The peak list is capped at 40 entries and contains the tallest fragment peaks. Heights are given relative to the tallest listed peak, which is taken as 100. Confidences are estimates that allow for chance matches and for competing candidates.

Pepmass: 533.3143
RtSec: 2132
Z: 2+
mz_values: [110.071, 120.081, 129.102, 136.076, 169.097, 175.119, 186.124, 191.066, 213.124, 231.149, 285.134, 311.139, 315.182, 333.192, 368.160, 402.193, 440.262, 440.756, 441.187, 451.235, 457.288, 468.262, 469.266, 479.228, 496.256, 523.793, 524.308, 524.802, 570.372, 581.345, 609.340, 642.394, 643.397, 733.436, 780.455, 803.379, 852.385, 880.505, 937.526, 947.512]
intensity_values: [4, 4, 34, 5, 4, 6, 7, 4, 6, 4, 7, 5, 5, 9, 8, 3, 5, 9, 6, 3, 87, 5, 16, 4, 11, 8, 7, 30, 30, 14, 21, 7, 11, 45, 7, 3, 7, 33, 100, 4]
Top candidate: KGFYIPKGR (0.99)
Modifications: none
Chemical formula: C51H80N14O11
Calculated monoisotopic mass: 1064.6131 Da
Explained intensity: 80%
Bonds covered: 6 of 8
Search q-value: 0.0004
From protein: Cytochrome P450 1A1 (CYP1A1, P04798)
Observed mass: 1064.614 Da
Residues the ladder does not order: P6-G8
Annotation: y8 = 937.526 | y4 = 457.288 | y6 = 733.436 | y7 = 880.505 | y5 = 570.372 | precursor-NH3++ = 524.802 | b5 = 609.340 | y8++ = 469.266 | a5 = 581.345 | b4 = 496.256 | b3 = 333.192 | y7++ = 440.756 | internal GFY = 368.160 | precursor-H2O++ = 524.308 | b2 = 186.124 | y1 = 175.119 | imm(Y) = 136.076 | b3-H2O = 315.182 | y4-NH3 = 440.262 | a4 = 468.262 | internal FY = 311.139 | imm(F) = 120.081 | b4-NH3 = 479.228 | b2-NH3 = 169.097

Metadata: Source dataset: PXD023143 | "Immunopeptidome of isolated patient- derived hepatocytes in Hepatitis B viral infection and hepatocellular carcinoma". In terms of species, the sample is from Homo sapiens. Recorded for this sample: extract: HLA-I bound peptides (immunoprecipitation). Digestion: none; peptides measured without protease treatment. Mass spectrometer: Orbitrap Fusion Lumos. Fragmentation method: HCD.